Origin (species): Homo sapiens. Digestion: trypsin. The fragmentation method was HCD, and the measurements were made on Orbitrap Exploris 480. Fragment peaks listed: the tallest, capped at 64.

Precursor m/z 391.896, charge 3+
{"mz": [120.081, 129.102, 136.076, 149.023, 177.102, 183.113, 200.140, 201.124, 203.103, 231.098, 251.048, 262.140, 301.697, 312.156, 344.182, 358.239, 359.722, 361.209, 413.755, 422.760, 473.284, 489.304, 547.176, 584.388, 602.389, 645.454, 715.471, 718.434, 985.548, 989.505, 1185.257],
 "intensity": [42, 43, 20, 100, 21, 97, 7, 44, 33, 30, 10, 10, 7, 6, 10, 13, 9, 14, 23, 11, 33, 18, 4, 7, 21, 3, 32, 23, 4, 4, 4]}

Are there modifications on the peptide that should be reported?
Modifications to report: none.

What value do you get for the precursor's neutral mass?
Take the m/z, subtract 1.00728, multiply what remains by 3, and you get 1172.666 Da.

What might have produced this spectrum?
EVTELIKVDK (confidence 99%)

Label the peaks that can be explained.
201.124 a2, 129.102 y1-18, 473.284 y8^2, 715.471 y6, 413.755 y7-18^2, 602.389 y5, 489.304 y4, 361.209 y3, 358.239 y6^2, 422.760 y7^2, 262.140 y2, 344.182 y3-17, 301.697 y5^2, 312.156 b3-18

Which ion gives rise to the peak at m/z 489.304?
It is y4 at m/z 489.304: the last 4 residues (KVDK), charge 1+.

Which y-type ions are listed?
y2, y3, y4, y5, y6, y7 and y8.